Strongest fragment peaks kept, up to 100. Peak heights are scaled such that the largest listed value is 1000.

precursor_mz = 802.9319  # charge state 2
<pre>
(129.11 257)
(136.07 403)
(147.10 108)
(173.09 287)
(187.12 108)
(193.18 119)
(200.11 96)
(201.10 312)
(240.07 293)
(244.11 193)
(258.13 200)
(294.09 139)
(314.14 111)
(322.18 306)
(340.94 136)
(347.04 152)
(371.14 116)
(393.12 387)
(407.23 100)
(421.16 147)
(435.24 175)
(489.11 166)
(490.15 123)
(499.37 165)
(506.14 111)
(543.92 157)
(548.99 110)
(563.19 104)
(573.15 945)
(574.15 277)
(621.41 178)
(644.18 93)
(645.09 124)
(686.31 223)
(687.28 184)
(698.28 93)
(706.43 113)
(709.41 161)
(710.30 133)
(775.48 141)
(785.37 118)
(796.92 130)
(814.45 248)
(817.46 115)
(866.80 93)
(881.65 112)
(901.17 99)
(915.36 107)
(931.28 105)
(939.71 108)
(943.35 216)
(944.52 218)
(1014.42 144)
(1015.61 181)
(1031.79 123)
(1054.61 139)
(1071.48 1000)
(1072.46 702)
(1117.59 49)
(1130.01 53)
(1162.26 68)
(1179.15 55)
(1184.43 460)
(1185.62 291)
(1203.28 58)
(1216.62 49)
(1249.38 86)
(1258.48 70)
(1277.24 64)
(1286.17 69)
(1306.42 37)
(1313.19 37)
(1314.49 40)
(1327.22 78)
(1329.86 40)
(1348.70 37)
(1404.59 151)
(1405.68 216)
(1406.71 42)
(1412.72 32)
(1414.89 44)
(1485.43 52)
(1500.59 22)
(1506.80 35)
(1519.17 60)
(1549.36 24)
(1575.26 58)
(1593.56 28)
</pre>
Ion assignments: 147.10 is y1 +K | 347.04 is y3 +SL | 573.15 is y5 +PE | 686.31 is y6 +L | 814.45 is y7 +Q | 943.35 is y8 +E | 1014.42 is y9 +A | 1071.48 is y10 +G | 1184.43 is y11 +L | 1404.59 is y13 +GY | 201.10 is b2 +VT | 258.13 is b3 +G | 421.16 is b4 +Y | 1258.48 is b12 | 129.11 is y1-H2O | 240.07 is b3-H2O | 644.18 is b7-H2O | 173.09 is a2 | 393.12 is a4 | 506.14 is a5 | 563.19 is a6 | 136.07 is Imm-Y | 574.15 is y5 iso1 | 1072.46 is y10 iso1 | 1185.62 is y11 iso1
Proposed peptides:
1. VTGYLGAEQLPESLK, 0.99
Modified residues: none
Chemical formula: C72H117N17O24
Intensity explained: 54%
Cleavages seen: 11 of 14
Observed mass: 1603.849 Da
Order not fixed by the main ion series: V1-T2, P11-E12, S13-L14

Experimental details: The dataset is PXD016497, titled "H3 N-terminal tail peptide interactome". Sample organism: Xenopus laevis. Recorded for this sample: material: egg extract; extract: biotinylated H3.3 N-terminal tail peptide pull-down, streptavidin beads. Digestion of the proteins employed trypsin. Run on Orbitrap Fusion, fragmented with HCD. MS2 resolution: low (0.5 m/z tolerance).